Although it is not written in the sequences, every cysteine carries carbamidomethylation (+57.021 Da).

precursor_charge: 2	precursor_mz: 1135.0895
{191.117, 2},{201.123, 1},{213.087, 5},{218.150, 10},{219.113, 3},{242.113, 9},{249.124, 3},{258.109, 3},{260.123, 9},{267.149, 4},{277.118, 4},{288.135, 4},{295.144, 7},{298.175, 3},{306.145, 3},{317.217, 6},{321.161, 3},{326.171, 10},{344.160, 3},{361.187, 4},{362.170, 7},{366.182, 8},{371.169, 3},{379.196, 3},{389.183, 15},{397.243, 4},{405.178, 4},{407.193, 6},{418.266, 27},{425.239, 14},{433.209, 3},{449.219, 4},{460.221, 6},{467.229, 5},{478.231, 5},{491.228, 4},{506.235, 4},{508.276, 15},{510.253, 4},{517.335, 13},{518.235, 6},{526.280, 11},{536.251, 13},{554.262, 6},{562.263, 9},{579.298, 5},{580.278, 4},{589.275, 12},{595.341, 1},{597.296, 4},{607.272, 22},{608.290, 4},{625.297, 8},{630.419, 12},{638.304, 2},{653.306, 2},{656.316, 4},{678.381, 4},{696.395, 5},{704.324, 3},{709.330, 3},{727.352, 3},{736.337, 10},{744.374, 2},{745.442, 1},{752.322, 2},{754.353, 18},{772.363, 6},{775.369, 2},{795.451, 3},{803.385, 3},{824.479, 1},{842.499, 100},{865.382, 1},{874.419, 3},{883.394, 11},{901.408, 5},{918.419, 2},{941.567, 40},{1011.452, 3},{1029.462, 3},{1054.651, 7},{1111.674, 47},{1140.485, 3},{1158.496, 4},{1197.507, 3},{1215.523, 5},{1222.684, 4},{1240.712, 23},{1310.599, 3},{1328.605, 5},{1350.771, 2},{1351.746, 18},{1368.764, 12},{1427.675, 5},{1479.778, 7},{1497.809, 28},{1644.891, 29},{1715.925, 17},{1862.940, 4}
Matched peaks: 842.499 [y8], 1111.674 [y11], 941.567 [y9], 1644.891 [y15], 1497.809 [y14], 418.266 [y4], 1240.712 [y12], 754.353 [b7-18], 1351.746 [y13-17], 1715.925 [y16], 389.183 [b4-18], 425.239 [int. IVPD], 536.251 [b5-18], 517.335 [y5], 630.419 [y6], 1368.764 [y13], 883.394 [b8-18], 218.150 [y2], 326.171 [int. PDI], 260.123 [b3], 242.113 [b3-18], 366.182 [int. FFA], 625.297 [b6], 1479.778 [y14-18], 295.144 [int. FF], 1054.651 [y10], 772.363 [b7], 554.262 [b5], 407.193 [b4], 317.217 [y3], 213.087 [int. PD], 901.408 [b8], 467.229 [int. TFFA], 1328.605 [b12], 1215.523 [b11], 1427.675 [b13], 288.135 [int. GTF-18], 277.118 [int. FE], 1158.496 [b10], 405.178 [int. FEQ], 267.149 [int. FF-28], 1222.684 [y12-18], 249.124 [int. TF], 1310.599 [b12-18], 258.109 [int. EQ], 1011.452 [b9-18], 379.196 [a4], 219.113 [int. FA], 1029.462 [b9], 1197.507 [b11-18], 306.145 [int. GTF], 1140.485 [b10-18], 191.117 [int. FA-28], 1350.771 [y13-18], 744.374 [a7], 201.123 [y2-17], 745.442 [y7], 824.479 [y8-18]
ID: TGTFFAFEQEGIVPDIVTVAK, confident
Mods: none; Formula: C106H161N23O32; Calculated monoisotopic mass: 2268.1678 Da; Precursor error: -1.5 ppm; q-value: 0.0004; Observed mass: 2268.164 Da; Stretches of unproven order: T1-T3, A20-K21

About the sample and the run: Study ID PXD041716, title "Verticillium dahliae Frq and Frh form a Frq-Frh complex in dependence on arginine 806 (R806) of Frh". organism=Verticillium dahliae JR2. The study tests whether the clock proteins Frq and Frh of the plant pathogenic fungus Verticillium dahliae form a complex, and whether this depends on arginine 806 of Frh. GFP pull-downs from strains expressing Frh-GFP or Frh(R806H)-GFP were compared with a wild-type control carrying free GFP, in three biological replicates. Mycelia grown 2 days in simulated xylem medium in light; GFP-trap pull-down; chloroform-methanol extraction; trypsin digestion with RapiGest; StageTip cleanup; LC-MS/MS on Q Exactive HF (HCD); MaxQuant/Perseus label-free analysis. Sample details: strain: JR2; material: mycelium; medium: simulated xylem medium; time: 2 days; extract: GFP pull-down eluate. enzyme=trypsin. Instrument used: Q Exactive HF. Fragment peaks have been charge-reduced to 1+ wherever their charge could be determined.